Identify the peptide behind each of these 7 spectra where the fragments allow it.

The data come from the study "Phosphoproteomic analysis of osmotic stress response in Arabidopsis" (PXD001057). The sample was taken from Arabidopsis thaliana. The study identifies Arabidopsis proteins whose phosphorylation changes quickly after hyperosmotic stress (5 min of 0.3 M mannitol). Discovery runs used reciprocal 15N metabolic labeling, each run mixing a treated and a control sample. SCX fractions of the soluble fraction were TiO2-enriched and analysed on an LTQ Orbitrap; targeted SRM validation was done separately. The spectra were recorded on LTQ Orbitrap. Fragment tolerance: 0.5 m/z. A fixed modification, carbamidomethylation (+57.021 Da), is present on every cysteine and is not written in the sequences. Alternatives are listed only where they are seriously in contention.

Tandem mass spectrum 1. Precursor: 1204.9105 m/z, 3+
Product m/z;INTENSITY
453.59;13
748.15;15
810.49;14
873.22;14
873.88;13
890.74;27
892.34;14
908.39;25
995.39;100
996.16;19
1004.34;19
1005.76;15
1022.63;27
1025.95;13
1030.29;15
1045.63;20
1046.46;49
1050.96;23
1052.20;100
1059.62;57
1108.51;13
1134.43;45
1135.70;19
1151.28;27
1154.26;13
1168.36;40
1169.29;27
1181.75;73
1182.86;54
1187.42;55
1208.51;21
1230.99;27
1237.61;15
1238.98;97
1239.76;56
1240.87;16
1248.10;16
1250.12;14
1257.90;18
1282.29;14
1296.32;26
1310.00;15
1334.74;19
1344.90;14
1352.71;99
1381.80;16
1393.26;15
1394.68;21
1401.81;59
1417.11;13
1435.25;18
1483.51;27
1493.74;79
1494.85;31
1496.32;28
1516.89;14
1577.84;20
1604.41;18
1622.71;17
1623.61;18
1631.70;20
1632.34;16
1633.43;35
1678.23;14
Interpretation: no confident match
Neutral mass: 3611.710 Da

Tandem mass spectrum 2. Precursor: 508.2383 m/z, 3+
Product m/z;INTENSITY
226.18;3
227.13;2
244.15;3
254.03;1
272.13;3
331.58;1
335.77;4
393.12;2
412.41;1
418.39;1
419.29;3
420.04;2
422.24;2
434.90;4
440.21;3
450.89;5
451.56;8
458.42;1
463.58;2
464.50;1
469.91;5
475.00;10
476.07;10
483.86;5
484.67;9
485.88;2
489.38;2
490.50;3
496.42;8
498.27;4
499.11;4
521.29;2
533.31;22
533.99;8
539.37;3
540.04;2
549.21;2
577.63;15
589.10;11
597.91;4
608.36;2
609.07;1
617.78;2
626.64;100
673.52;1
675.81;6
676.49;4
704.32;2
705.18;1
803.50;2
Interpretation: N(deam)GVGEVES(ph)PIERR, 99%
Theoretical neutral mass: 1521.6825 Da | Mass error: +7.0 ppm | Share of listed intensity explained: 61% | Species: Arabidopsis thaliana | Neutral mass: 1521.693 Da
Peak annotations:
| m/z | ion |
|---|---|
| 626.64 | y10^2 |
| 533.31 | y8^2 |
| 577.63 | y10-H3PO4^2 |
| 589.10 | y9-H2O^2 or y9-NH3^2 |
| 484.67 | y8-H3PO4^2 |
| 675.81 | y11^2 |
| 597.91 | y9^2 |
| 434.90 | y7-H3PO4^2 |
| 244.15 | a3 |
| 440.21 | b5-H2O |
| 419.29 | y6^2 |
| 272.13 | b3 |
| 704.32 | y12^2 |

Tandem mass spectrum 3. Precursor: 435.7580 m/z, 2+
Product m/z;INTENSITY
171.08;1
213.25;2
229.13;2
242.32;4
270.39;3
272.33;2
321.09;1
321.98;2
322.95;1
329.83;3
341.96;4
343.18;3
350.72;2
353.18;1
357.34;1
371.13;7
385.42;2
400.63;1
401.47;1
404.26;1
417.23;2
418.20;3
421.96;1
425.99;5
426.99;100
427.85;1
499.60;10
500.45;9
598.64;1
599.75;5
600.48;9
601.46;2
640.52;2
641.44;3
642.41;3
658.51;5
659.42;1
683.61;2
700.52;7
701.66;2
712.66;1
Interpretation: VLASVQ(deam)PR, 90%
Theoretical neutral mass: 869.4971 Da | Mass error: +5.0 ppm | Share of listed intensity explained: 56% | Neutral mass: 869.501 Da
Peak annotations:
| m/z | ion |
|---|---|
| 426.99 | prec-H2O^2 |
| 500.45 | y4 |
| 658.51 | y6 |
| 641.44 | y6-NH3 |
| 329.83 | y6^2 |
| 272.33 | y2 |
| 659.42 | y6+i |

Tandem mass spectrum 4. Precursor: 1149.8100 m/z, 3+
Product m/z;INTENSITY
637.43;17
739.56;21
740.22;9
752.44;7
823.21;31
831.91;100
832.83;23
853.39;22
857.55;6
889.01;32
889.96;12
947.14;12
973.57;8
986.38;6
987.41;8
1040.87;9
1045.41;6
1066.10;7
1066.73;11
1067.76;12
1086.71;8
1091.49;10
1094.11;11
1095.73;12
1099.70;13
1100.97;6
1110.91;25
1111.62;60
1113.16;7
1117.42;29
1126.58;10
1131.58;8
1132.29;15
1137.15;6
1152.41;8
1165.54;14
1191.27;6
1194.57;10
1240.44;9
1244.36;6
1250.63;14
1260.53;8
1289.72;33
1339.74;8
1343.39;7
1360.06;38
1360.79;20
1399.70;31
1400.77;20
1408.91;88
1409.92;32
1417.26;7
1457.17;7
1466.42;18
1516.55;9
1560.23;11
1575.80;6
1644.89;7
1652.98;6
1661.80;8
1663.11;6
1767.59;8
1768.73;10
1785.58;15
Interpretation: QAESTNPSDETDS(ph)LDDPSPSKVN(deam)VTDNCESK, 65%; QAESTNPS(ph)DETDSLDDPSPSKVN(deam)VTDNCESK, 20%; QAESTNPSDET(ph)DSLDDPSPSKVN(deam)VTDNCESK, 10%
Same sequence; the site is what is uncertain.
Species: Arabidopsis thaliana | Neutral mass: 3446.408 Da
Peak annotations (top candidate):
| m/z | ion |
|---|---|
| 831.91 | y15^2 |
| 1408.91 | y25^2 |
| 823.21 | y15-H2O^2 |
| 1117.42 | prec-H3PO4^3 |
| 853.39 | y7 |
| 1360.79 | y24^2 |
| 1466.42 | y26^2 |
| 637.43 | y5 |
| 1785.58 | b16 |
| 1250.63 | y22-H2O^2 |
| 1067.76 | y9 |
| 1095.73 | y20-H3PO4^2 |
| 947.14 | y17^2 |
| 1560.23 | y28^2 |
| 1768.73 | b16-NH3 |
| 740.22 | y13^2 |
| 1516.55 | y27^2 |
| 1040.87 | y28^3 |
| 1339.74 | b25-H2O^2 |
| 752.44 | y6 |
| 1644.89 | y15-H2O |
| 1457.17 | y26-H2O^2 |
| 1417.26 | y26-H3PO4^2 |
| 1575.80 | y29-H3PO4^2 |
| 1191.27 | b22^2 |

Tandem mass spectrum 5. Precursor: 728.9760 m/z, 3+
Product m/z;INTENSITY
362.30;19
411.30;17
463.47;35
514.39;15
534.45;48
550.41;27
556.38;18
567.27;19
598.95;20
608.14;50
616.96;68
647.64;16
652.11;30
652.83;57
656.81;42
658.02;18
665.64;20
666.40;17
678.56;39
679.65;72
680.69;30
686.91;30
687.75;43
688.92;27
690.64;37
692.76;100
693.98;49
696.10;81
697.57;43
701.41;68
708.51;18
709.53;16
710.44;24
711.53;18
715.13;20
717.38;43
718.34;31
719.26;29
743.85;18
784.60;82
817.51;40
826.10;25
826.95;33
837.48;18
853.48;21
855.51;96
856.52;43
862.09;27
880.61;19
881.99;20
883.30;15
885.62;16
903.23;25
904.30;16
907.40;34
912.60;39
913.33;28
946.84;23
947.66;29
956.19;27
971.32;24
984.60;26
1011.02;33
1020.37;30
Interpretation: KLSDEEDSCS(ph)VASYATSGAK, 75%; KLSDEEDS(ph)CSVASYATSGAK, 20%; KLS(ph)DEEDSCSVASYATSGAK, 5%
Same sequence; the site is what is uncertain.
Species: Arabidopsis thaliana | Neutral mass: 2183.906 Da
Peak annotations (top candidate):
| m/z | ion |
|---|---|
| 855.51 | y9 |
| 784.60 | y8 |
| 701.41 | b12^2 |
| 534.45 | y6 |
| 697.57 | y7 |
| 856.52 | y9+i |
| 817.51 | b7 |
| 912.60 | b16^2 |
| 463.47 | y5 |
| 1020.37 | b19^2 or y19-H2O^2 |
| 862.09 | b15^2 |
| 956.19 | b17^2 |
| 984.60 | b18^2 |
| 971.32 | b19-H3PO4^2 |
| 362.30 | y4 |
| 837.48 | y9-H2O |
| 556.38 | b5-NH3 |

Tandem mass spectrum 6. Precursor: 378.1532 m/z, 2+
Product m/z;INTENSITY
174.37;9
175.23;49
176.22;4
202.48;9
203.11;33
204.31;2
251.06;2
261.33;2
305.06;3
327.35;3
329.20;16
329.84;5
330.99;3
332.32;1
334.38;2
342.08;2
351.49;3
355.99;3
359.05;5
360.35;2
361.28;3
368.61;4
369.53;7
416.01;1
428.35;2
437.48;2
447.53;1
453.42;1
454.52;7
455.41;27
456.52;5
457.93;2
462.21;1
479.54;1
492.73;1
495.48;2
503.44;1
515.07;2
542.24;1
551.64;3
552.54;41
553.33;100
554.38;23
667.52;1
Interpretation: M(ox)SN(deam)GSSR, 65%
Neutral mass: 754.292 Da
Peak annotations:
| m/z | ion |
|---|---|
| 175.23 | y1 |
| 261.33 | y5^2 |

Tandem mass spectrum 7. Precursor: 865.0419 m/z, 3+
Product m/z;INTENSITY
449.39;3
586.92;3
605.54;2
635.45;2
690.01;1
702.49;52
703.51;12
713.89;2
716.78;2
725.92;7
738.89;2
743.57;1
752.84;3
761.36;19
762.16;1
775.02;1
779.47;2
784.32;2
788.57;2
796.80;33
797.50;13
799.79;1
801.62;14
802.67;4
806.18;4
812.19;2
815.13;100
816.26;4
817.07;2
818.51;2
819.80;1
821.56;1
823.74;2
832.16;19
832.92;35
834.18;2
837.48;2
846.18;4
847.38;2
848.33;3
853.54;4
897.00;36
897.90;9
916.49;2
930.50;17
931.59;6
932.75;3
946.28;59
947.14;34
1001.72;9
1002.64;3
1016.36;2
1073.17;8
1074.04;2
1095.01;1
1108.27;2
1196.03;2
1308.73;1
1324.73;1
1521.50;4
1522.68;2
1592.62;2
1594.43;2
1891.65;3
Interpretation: no peptide assigned
Neutral mass: 2592.104 Da